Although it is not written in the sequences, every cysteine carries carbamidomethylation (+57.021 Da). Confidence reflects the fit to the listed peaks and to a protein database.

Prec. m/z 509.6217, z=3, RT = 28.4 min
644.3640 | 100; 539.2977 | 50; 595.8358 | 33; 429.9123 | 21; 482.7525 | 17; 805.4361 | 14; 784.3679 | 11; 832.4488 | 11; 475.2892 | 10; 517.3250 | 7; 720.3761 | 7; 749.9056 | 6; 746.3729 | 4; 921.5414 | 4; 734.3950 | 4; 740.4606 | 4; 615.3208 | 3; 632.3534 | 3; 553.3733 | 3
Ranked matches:
#1 [Gln->pyro-Glu]-QKPIINFADSVRR [0.99]
Modifications: cyclisation to pyroglutamate on the N-terminus
Calculated monoisotopic mass: 1525.8365 Da
Precursor mass error: +4.4 ppm
Share of listed intensity explained: 78%
Backbone bonds with an ion: 6 of 12
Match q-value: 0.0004
Order not shown by the fragments: Q1-K2, N6-A8, S10-R13
Annotated peaks:
644.3640 | 100 y11^2+; 539.2977 | 50 y9^2+; 595.8358 | 33 y10^2+; 429.9123 | 21 y11^3+; 482.7525 | 17 y8^2+; 805.4361 | 14 ?; 784.3679 | 11 ?; 832.4488 | 11 y7-H2O; 475.2892 | 10 ?; 517.3250 | 7 y4; 720.3761 | 7 ?; 749.9056 | 6 ?; 746.3729 | 4 ?; 921.5414 | 4 ?; 734.3950 | 4 ?; 740.4606 | 4 ?; 615.3208 | 3 y5-NH3; 632.3534 | 3 y5; 553.3733 | 3 ?

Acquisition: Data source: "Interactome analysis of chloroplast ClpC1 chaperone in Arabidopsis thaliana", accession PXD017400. Species of origin: Arabidopsis thaliana. Recorded for this sample: material: rosette leaf, StrepTactin affinity eluate. Proteins were cut into peptides with trypsin. Spectra from Q Exactive.